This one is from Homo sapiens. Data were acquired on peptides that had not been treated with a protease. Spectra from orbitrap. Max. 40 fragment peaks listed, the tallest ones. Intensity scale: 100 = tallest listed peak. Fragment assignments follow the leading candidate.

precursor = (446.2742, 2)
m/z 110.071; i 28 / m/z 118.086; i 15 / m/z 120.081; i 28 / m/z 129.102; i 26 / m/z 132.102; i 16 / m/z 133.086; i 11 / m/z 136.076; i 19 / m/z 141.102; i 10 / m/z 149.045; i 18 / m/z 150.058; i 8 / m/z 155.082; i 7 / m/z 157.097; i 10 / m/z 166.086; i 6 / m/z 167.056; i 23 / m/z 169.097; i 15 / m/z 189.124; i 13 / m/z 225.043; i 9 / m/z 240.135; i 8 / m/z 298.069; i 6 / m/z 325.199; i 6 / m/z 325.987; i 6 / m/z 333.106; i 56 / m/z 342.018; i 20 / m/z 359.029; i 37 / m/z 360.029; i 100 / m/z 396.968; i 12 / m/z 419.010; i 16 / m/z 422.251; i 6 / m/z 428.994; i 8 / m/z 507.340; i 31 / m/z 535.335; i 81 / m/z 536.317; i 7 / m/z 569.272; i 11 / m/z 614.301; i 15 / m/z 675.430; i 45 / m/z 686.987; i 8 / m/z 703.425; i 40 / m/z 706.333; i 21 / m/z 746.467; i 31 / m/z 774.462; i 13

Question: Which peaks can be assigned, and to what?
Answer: 118.086 (y(1) +V), 189.124 (y(2) +A), 325.199 (b(3) +RPA), 422.251 (b(4) +P), 535.335 (b(5) +L), 703.425 (b(7) +PA), 774.462 (b(8) +A), 507.340 (a(5)), 675.430 (a(7)), 746.467 (a(8)), 240.135 (PAA internal)

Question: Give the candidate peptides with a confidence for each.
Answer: RPAPLPAAV
Probability: 99%
Next best: none

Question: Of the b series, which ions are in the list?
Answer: b3, b4, b5, b7 and b8.

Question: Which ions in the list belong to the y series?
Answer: y1 and y2.

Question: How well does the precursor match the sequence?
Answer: Since the calculated m/z is 446.2742, the error works out to +0.1 ppm.

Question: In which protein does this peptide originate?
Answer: Uncharacterized protein C15orf39 (C15orf39, Q6ZRI6), residues 658 to 666.